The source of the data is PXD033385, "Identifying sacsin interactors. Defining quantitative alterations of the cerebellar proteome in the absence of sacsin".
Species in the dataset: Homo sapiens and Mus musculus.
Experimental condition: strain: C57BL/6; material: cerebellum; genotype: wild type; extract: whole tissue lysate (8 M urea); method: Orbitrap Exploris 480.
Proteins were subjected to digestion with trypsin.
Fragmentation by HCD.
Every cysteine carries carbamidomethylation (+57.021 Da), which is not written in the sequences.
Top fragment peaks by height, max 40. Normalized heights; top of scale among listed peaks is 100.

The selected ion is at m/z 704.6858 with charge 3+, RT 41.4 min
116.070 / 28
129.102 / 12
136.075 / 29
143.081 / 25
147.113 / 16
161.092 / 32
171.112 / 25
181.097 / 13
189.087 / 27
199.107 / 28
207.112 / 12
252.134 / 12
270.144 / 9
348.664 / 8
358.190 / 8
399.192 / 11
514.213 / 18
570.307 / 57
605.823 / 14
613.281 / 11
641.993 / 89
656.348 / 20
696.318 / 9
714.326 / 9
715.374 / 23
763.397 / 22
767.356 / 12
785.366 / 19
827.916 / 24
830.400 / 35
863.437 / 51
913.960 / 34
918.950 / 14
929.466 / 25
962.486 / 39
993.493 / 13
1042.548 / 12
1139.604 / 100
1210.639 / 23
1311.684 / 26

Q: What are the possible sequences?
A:
  STPTAEDVTAPLVDERAPDK - 99%

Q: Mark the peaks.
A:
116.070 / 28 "unassigned"
129.102 / 12 "y1-H2O"
136.075 / 29 "unassigned"
143.081 / 25 "unassigned"
147.113 / 16 "y1"
161.092 / 32 "a2"
171.112 / 25 "int(TP-CO)"
181.097 / 13 "int(TP-H2O)"
189.087 / 27 "b2"
199.107 / 28 "int(TP)"
207.112 / 12 "unassigned"
252.134 / 12 "int(PTA-H2O)"
270.144 / 9 "int(PTA)"
348.664 / 8 "unassigned"
358.190 / 8 "y6++"
399.192 / 11 "unassigned"
514.213 / 18 "int(PTAED)"
570.307 / 57 "y10++"
605.823 / 14 "y11++"
613.281 / 11 "int(PTAEDV)"
641.993 / 89 "y18+++"
656.348 / 20 "y12++"
696.318 / 9 "unassigned"
714.326 / 9 "unassigned"
715.374 / 23 "y6"
763.397 / 22 "y14++"
767.356 / 12 "unassigned"
785.366 / 19 "unassigned"
827.916 / 24 "y15++"
830.400 / 35 "y7"
863.437 / 51 "y16++"
913.960 / 34 "y17++"
918.950 / 14 "unassigned"
929.466 / 25 "y8"
962.486 / 39 "y18++"
993.493 / 13 "unassigned"
1042.548 / 12 "y9"
1139.604 / 100 "y10"
1210.639 / 23 "y11"
1311.684 / 26 "y12"